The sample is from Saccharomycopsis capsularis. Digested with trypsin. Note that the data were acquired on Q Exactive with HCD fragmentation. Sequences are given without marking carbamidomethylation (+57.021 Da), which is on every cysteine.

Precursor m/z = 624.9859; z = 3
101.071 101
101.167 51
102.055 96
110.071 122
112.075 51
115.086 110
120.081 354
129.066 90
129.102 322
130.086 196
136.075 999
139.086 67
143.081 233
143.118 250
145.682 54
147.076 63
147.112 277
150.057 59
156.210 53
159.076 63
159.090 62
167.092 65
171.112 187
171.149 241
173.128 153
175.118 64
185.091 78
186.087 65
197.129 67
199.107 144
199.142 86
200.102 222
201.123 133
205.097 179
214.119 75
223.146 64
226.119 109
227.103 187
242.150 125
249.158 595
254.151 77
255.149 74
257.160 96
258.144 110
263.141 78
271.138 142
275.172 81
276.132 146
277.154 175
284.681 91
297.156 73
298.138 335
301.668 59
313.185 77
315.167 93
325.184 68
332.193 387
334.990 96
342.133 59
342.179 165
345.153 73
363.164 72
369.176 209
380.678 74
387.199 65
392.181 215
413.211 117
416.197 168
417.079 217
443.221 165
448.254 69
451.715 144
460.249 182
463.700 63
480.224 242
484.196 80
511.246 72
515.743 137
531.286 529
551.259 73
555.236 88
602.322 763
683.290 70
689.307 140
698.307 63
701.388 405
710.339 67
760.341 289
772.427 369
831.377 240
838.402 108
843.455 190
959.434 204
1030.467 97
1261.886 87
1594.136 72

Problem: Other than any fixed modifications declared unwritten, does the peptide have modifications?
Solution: Negative.

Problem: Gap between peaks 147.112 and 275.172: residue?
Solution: Gap of 128.060 observed, consistent with residue mass 128.059 for glutamine (Q).

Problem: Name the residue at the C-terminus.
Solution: Lysine (K).

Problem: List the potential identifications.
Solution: YLDPEAAAAGAAAVAAQGQK
Confidence: firm, 99%

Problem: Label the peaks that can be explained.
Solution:
101.071: Imm-Q
102.055: Imm-E
115.086: internal-AA-CO
129.066: internal-AG
129.102: y1-H2O
130.086: y1-NH3
136.075: Imm-Y
143.081: internal-AA
143.118: internal-AV-CO
147.112: y1
171.112: internal-AV
186.087: internal-QG
199.107: internal-PE-CO
200.102: internal-AQ
214.119: internal-AAA
227.103: internal-PE
242.150: internal-AAV
249.158: a2
257.160: y2-H2O
258.144: y2-NH3
271.138: internal-AAQ
275.172: y2
277.154: b2
298.138: internal-PEA
301.668: y6 2+
313.185: internal-AAAV
315.167: y3-NH3
332.193: y3
369.176: internal-PEAA
392.181: b3
443.221: y4-NH3
460.249: y4
511.246: internal-PEAAAA
531.286: y5
602.322: y6
689.307: b6
701.388: y7
760.341: b7
772.427: y8
831.377: b8
843.455: y9
959.434: b10
1030.467: b11

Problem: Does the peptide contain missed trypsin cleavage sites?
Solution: No missed sites.

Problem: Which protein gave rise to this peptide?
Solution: phosphoglycerate mutase (2,3-diphosphoglycerate-dependent) (DASC09_027150, A0AAV5QM16, Saccharomycopsis crataegensis), residues 229 to 248.